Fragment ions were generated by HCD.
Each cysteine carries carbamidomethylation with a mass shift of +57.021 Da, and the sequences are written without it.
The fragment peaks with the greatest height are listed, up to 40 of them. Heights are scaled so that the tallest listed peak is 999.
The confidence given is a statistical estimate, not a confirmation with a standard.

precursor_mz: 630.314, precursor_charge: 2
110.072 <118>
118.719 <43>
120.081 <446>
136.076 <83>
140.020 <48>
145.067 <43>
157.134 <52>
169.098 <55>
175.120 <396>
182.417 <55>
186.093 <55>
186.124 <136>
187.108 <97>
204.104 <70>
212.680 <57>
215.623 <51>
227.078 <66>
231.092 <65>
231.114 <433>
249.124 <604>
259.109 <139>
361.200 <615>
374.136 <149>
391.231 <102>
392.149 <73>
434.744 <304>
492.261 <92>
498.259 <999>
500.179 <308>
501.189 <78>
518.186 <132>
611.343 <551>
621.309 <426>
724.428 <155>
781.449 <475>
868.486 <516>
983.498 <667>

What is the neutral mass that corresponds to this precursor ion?
Subtract 1.00728 from the m/z and multiply the result by 2: 1258.613 Da.

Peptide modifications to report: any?
No modification to report.

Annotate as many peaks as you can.
110.07 [imm(H)] | 120.08 [imm(F)] | 175.12 [y1] | 249.12 [a2] | 259.11 [b2-H2O] | 361.20 [y2] | 374.14 [b3-H2O] | 391.23 [y6++] | 392.15 [b3] | 434.74 [y7++] | 492.26 [y8++] | 498.26 [y3] | 518.19 [b5-H2O] | 611.34 [y4] | 621.31 [prec-H2O++] | 724.43 [y5] | 781.45 [y6] | 868.49 [y7] | 983.50 [y8]

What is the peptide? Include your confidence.
EFDSGLLHWR, 99%

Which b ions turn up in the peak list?
b3.

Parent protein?
AT-rich interactive domain-containing protein 1A (ARID1A, O14497), residues 1836 to 1845.

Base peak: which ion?
The peak at m/z 498.259 belongs to y3, i.e. the last 3 residues (HWR), charge 1+.